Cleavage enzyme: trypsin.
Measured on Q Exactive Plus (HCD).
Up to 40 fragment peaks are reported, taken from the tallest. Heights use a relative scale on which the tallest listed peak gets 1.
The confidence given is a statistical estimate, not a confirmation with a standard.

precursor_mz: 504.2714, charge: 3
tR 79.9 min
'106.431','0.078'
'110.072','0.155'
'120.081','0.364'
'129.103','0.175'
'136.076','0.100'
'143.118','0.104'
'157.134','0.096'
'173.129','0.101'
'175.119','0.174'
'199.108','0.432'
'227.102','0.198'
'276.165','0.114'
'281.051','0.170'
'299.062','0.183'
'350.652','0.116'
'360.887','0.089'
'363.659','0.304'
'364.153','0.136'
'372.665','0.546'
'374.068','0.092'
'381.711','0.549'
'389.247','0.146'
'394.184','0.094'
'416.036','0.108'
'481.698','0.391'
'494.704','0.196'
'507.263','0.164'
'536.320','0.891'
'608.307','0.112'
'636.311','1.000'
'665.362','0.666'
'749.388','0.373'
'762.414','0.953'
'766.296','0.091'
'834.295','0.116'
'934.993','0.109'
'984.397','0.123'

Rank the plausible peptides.
AANHLEIPEFLTR
Posterior probability: 0.99

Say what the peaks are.
175.119 → y(1)
276.165 → y(2)
389.247 → y(3)
536.320 → y(4)
665.362 → y(5)
762.414 → y(6)
381.711 → y(6)++
394.184 → b(4)
507.263 → b(5)
636.311 → b(6)
749.388 → b(7)
199.108 → internal PE-CO
227.102 → internal PE
110.072 → immonium H
120.081 → immonium F

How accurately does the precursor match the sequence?
That is an error of -1.1 ppm, since the calculated m/z is 504.2719.

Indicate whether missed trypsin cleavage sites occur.
No site was missed.